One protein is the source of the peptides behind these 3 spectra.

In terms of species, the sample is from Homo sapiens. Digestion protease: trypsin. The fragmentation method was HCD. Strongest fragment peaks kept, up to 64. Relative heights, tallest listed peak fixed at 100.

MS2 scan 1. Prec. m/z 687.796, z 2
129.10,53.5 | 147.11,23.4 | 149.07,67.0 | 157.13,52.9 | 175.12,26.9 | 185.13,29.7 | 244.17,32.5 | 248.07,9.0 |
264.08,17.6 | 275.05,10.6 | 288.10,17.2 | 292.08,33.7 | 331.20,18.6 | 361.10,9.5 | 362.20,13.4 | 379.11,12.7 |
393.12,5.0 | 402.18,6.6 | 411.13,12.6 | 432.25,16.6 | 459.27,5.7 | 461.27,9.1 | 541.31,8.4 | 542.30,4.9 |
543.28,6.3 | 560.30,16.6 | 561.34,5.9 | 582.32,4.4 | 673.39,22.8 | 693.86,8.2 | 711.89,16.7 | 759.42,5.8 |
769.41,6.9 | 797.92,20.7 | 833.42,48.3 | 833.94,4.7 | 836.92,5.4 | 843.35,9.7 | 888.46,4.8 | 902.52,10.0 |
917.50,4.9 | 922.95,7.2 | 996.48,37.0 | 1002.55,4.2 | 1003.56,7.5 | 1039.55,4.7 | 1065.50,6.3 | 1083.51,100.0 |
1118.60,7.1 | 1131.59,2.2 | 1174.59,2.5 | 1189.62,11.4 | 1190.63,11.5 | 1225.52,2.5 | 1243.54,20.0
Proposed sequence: MC[Carbamidomethyl]SYC[Carbamidomethyl]LQTSPK [near certain, 99%]
Explained peaks:
m/z 129.10: y1-H2O
m/z 147.11: y1
m/z 244.17: y2
m/z 248.07: int(C[Carbamidomethyl]S)
m/z 264.08: a2
m/z 292.08: b2
m/z 331.20: y3
m/z 361.10: b3-H2O
m/z 379.11: b3
m/z 393.12: int(C[Carbamidomethyl]SY-H2O)
m/z 402.18: int(C[Carbamidomethyl]LQ)
m/z 411.13: int(C[Carbamidomethyl]SY)
m/z 432.25: y4
m/z 542.30: y5-H2O
m/z 543.28: y5-NH3
m/z 560.30: y5
m/z 673.39: y6
m/z 833.42: y7
m/z 996.48: y8
m/z 1065.50: y9-H2O
m/z 1083.51: y9
m/z 1225.52: y10-H2O
m/z 1243.54: y10

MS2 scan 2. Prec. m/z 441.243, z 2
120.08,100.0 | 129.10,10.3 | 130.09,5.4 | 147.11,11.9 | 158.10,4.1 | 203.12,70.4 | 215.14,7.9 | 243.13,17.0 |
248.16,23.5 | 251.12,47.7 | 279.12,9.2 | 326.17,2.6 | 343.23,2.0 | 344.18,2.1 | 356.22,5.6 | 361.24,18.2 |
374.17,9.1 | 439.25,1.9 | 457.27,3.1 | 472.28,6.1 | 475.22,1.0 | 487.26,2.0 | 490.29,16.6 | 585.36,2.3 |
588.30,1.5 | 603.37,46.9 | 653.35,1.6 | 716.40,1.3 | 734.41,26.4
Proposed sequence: FMIELTK [near certain, 99%]
Explained peaks:
m/z 120.08: Imm-F
m/z 129.10: y1-H2O
m/z 130.09: y1-NH3
m/z 147.11: y1
m/z 215.14: int(LT)
m/z 243.13: int(IE)
m/z 248.16: y2
m/z 251.12: a2
m/z 279.12: b2
m/z 326.17: int(ELT-H2O)
m/z 343.23: y3-H2O
m/z 344.18: int(ELT)
m/z 356.22: int(IEL)
m/z 361.24: y3
m/z 374.17: int(MIE)
m/z 457.27: int(IELT)
m/z 472.28: y4-H2O
m/z 487.26: int(MIEL)
m/z 490.29: y4
m/z 585.36: y5-H2O
m/z 603.37: y5
m/z 716.40: y6-H2O
m/z 734.41: y6

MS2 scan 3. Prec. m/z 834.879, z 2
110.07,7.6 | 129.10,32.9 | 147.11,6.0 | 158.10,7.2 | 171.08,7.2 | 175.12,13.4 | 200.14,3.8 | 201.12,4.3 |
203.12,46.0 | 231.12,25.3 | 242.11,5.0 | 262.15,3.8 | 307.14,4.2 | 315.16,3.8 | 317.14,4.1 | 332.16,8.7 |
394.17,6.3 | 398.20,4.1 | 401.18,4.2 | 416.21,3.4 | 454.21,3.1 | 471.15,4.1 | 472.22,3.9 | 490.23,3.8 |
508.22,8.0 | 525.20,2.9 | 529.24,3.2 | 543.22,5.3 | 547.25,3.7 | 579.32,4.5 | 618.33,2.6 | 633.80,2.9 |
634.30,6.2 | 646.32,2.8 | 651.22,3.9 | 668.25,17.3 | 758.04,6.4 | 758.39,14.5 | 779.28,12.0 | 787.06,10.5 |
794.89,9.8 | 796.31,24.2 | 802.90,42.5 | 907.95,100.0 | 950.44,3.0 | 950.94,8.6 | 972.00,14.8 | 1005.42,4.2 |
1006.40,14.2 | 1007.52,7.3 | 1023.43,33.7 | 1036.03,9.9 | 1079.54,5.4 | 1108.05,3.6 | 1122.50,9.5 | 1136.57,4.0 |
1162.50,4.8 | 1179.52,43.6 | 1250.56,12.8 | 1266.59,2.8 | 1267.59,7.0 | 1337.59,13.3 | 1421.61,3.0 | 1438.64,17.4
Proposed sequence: MVTSAGVQVQC[Carbamidomethyl]NSC[Carbamidomethyl]K [near certain, 99%]
Explained peaks:
m/z 129.10: y1-H2O
m/z 147.11: y1
m/z 201.12: int(VT)
m/z 203.12: a2
m/z 231.12: b2
m/z 307.14: y2
m/z 315.16: int(SAGV)
m/z 317.14: int(TSAG)
m/z 332.16: b3
m/z 394.17: y3
m/z 401.18: b4-H2O
m/z 472.22: b5-H2O
m/z 490.23: b5
m/z 508.22: y4
m/z 529.24: b6-H2O
m/z 547.25: b6
m/z 618.33: a7
m/z 646.32: b7
m/z 651.22: y5-NH3
m/z 668.25: y5
m/z 779.28: y6-NH3
m/z 796.31: y6
m/z 1005.42: y8-H2O
m/z 1006.40: y8-NH3
m/z 1023.43: y8
m/z 1122.50: y9
m/z 1162.50: y10-NH3
m/z 1179.52: y10
m/z 1250.56: y11
m/z 1337.59: y12
m/z 1421.61: y13-NH3
m/z 1438.64: y13

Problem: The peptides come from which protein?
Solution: Zinc finger MYM-type protein 4 (ZMYM4, Q5VZL5).